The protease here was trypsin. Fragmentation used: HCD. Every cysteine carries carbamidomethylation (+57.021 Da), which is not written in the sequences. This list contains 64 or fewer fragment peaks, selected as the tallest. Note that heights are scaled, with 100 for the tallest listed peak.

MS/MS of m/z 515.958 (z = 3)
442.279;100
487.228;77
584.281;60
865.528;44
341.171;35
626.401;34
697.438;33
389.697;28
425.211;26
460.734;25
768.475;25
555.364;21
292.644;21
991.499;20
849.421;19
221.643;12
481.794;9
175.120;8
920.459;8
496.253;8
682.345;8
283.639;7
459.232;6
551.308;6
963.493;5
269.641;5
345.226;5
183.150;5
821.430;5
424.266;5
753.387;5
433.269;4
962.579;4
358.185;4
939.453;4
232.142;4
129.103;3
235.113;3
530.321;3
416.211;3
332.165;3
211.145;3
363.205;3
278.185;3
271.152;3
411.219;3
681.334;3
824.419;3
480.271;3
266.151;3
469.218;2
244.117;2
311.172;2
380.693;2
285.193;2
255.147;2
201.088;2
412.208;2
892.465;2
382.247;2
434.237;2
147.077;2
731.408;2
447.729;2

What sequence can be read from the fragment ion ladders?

Neutral mass 1544.852 Da (precursor m/z 515.958, 3+).

y series, C-terminal residue first, counted from water plus a proton (19.018):
y1 175.120: +156.102 = R
y2 232.142: +57.022 = G
y3 345.226: +113.084 = L/I
y4 442.279: +97.053 = P
y5 555.364: +113.085 = L/I
y6 626.401: +71.037 = A
y7 697.438: +71.037 = A
y8 768.475: +71.037 = A
y9 865.528: +97.053 = P
y10 962.579: +97.051 = P
Difference between MH+ and the last y ion: 583.28 = an unresolved gap

Take a proton (1.007) as the start and read the b series from the N-terminus:
b2 271.152: +270.145 = perhaps N + R (order unknown)
b3 358.185: +87.033 = S
b4 487.228: +129.043 = E
b5 584.281: +97.053 = P
b6 681.334: +97.053 = P
b8 849.421: +168.087 = perhaps A + P (order unknown)
b9 920.459: +71.038 = A
b10 991.499: +71.040 = A

That gives <gap 270.145>SEPPPAAALPLGR; these steps do not settle the rest. L = Leu or Ile.

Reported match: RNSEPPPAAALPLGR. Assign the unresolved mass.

The gap of 270.145 is RN, calculated 270.144.
Total: 1544.842 Da calculated, 1544.852 Da from the precursor.

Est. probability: 99%
Identified fragments:
y1: 175.12
internal LP-CO: 183.15
internal LP: 211.15
y4 2+: 221.64
y2: 232.14
b4-H2O 2+: 235.11
b4 2+: 244.12
internal PPA: 266.15
b2: 271.15
y5 2+: 278.19
b5-H2O 2+: 283.64
b5 2+: 292.64
internal PAAA: 311.17
b6-H2O 2+: 332.17
b6 2+: 341.17
y3: 345.23
b3: 358.19
internal PPPA: 363.21
b7-H2O 2+: 380.69
b7 2+: 389.70
b8-H2O 2+: 416.21
y4-H2O: 424.27
y9 2+: 433.27
y4: 442.28
a4: 459.23
b9 2+: 460.73
b4-H2O: 469.22
y10 2+: 481.79
b4: 487.23
b10 2+: 496.25
y11 2+: 530.32
y5: 555.36
b5: 584.28
y6: 626.40
b6: 681.33
y7: 697.44
y8: 768.48
a8: 821.43
b8: 849.42
y9: 865.53
a9: 892.47
b9: 920.46
y10: 962.58
b10: 991.50